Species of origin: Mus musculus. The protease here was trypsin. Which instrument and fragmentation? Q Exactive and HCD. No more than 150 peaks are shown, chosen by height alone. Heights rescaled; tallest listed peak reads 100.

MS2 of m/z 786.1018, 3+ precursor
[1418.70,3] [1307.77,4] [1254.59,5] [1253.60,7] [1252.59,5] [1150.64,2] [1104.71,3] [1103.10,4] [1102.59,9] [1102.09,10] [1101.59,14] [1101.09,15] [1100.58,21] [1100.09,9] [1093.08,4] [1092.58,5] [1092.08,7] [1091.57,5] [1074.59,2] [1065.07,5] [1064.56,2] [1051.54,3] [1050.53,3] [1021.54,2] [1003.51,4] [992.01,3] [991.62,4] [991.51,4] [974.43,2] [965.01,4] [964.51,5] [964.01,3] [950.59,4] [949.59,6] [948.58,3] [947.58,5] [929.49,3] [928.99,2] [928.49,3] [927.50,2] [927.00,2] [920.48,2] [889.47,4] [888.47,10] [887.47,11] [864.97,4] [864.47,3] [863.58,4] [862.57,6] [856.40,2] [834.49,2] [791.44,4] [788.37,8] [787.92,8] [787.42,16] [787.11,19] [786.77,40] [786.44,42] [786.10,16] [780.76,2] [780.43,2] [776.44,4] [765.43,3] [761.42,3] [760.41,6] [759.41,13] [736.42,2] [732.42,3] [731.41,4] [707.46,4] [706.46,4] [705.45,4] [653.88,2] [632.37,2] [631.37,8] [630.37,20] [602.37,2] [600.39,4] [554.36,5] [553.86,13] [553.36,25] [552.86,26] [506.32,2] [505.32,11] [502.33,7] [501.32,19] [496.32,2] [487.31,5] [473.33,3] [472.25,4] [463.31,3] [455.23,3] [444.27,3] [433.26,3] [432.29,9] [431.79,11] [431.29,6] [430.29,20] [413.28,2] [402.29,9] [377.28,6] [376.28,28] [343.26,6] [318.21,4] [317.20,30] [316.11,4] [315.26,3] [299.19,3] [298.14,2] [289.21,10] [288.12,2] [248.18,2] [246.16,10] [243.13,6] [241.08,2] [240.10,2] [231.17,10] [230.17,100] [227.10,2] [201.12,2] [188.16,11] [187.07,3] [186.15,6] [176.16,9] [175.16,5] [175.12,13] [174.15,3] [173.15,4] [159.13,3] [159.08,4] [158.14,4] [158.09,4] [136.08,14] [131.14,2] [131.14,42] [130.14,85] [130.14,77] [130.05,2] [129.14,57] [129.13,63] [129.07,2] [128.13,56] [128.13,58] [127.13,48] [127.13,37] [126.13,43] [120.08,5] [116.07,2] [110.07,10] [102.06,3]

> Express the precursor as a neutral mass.
2355.284 Da, obtained as 3 × (m/z − 1.00728).

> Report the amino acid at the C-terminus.
K, lysine.

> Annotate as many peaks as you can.
102.06 imm E | 126.13 reporter | 127.13 reporter | 127.13 reporter | 128.13 reporter | 128.13 reporter | 129.13 reporter | 129.14 reporter | 130.14 reporter | 130.14 reporter | 131.14 reporter | 131.14 reporter | 136.08 imm Y | 230.17 whole tag | 231.17 whole tag 13C | 289.21 a1 | 317.20 b1 | 318.21 b1 13C | 376.28 y1 | 377.28 y1 13C | 402.29 a2 | 430.29 b2 | 431.29 b2 13C | 431.79 y3^2+ | 432.29 y3^2+ 13C | 473.33 a3 | 487.31 y2-H2O | 496.32 y4^2+ | 501.32 b3 | 502.33 b3 13C | 505.32 y2 | 506.32 y2 13C | 552.86 y5^2+ | 553.36 y5^2+ 13C | 553.86 y5^2+ 13C2 | 554.36 y5^2+ 13C3 | 600.39 int(LEK[TMT6plex]) | 602.37 a4 | 630.37 b4 | 631.37 b4 13C | 632.37 b4 13C2 | 653.88 y7^2+ | 731.41 a5 | 732.42 a5 13C | 759.41 b5 | 760.41 b5 13C | 761.42 b5 13C2 | 786.10 parent^3+ | 786.44 parent^3+ 13C | 786.77 parent^3+ 13C2 | 787.11 parent^3+ 13C3 | 862.57 y3 | 863.58 y3 13C | 887.47 b6 | 888.47 b6 13C | 889.47 b6 13C2 | 928.49 y11^2+ | 928.99 y11^2+ 13C | 929.49 y11^2+ 13C2 | 964.01 y12^2+ | 964.51 y12^2+ 13C | 965.01 y12^2+ 13C2 | 991.62 y4 | 1050.53 b7 | 1051.54 b7 13C | 1104.71 y5 | 1252.59 b9 | 1253.60 b9 13C | 1254.59 b9 13C2

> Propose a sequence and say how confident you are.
{"[TMT6plex]-SIAEEQYSDLEK[TMT6plex]EK[TMT6plex]": 0.99}

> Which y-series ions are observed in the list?
y1, y2, y3, y4, y5, y7, y11 and y12.

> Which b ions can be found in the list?
b1, b2, b3, b4, b5, b6, b7 and b9.